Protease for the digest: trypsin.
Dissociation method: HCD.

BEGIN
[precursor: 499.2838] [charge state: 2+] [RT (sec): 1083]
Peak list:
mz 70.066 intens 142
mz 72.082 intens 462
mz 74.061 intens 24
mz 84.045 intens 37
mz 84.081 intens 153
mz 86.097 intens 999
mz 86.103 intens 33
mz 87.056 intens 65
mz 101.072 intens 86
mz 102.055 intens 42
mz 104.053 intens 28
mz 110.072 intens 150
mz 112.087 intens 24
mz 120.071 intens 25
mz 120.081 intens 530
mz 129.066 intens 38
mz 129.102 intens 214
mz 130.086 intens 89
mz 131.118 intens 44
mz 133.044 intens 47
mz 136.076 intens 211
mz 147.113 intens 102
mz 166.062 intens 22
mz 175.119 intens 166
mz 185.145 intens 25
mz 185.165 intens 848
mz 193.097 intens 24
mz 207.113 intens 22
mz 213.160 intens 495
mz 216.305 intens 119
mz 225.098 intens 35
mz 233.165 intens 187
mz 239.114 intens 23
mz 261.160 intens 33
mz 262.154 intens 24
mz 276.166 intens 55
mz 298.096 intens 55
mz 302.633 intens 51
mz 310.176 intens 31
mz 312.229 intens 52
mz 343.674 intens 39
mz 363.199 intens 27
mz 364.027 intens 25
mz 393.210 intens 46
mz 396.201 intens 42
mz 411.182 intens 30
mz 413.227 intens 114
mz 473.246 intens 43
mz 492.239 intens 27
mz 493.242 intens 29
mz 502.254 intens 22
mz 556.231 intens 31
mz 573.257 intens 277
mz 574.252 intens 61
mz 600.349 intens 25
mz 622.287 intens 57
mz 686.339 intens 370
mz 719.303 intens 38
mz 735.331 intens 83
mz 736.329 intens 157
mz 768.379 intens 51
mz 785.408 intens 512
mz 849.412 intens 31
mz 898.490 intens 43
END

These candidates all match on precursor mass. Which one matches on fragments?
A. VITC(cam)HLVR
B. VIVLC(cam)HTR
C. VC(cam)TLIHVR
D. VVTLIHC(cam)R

Which one? B, VIVLC(cam)HTR. The matched b and y ions number 5 for A, 11 for B, 2 for C and 2 for D.

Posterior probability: 99%
Matched peaks:
V immonium: 72.08
T immonium: 74.06
L/I immonium: 86.10
H immonium: 110.07
R-NH3 immonium: 112.09
C(cam) immonium: 133.04
y1: 175.12
a2: 185.17
b2: 213.16
internal HT: 239.11
y2: 276.17
internal C(cam)H: 298.10
b3: 312.23
y5^2: 343.67
y6^2: 393.21
y3-NH3: 396.20
internal LC(cam)H: 411.18
y3: 413.23
y4-NH3: 556.23
y4: 573.26
y5: 686.34
y6-NH3: 768.38
y6: 785.41
y7: 898.49